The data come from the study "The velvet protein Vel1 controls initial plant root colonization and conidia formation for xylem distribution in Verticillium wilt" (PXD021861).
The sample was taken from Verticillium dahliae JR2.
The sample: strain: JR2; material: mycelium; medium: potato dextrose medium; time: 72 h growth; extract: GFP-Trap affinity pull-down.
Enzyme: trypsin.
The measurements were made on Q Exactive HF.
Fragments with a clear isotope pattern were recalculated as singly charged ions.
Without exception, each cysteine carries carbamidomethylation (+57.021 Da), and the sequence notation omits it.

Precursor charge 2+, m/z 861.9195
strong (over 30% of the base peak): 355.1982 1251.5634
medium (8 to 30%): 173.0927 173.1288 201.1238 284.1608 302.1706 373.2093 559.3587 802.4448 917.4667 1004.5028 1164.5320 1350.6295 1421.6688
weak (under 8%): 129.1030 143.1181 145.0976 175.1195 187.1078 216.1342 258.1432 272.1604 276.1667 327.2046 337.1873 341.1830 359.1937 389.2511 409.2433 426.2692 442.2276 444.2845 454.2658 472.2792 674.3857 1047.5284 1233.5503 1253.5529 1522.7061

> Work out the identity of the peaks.
1251.5634	y12
355.1982	b4-H2O
559.3587	y5
802.4448	y8
1350.6295	y13
1004.5028	y10
1164.5320	y11
284.1608	b3-H2O
173.1288	a2
201.1238	b2
302.1706	b3
373.2093	b4
1421.6688	y14
917.4667	y9
173.0927	internal TA
276.1667	y2
674.3857	y6
454.2658	b5-H2O
389.2511	y3
175.1195	y1
1233.5503	y12-H2O
1522.7061	y15
258.1432	internal AVS
472.2792	b5
145.0976	internal TA-CO
359.1937	internal TAVS
272.1604	internal TAV
444.2845	a5
187.1078	internal VS

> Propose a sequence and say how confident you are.
SLTAVSCSDGAN(+0.98)GLITR
Confidence in the match: very strong
Alternatives: none

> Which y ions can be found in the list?
y1, y2, y3, y5, y6, y8, y9, y10, y11, y12, y13, y14 and y15.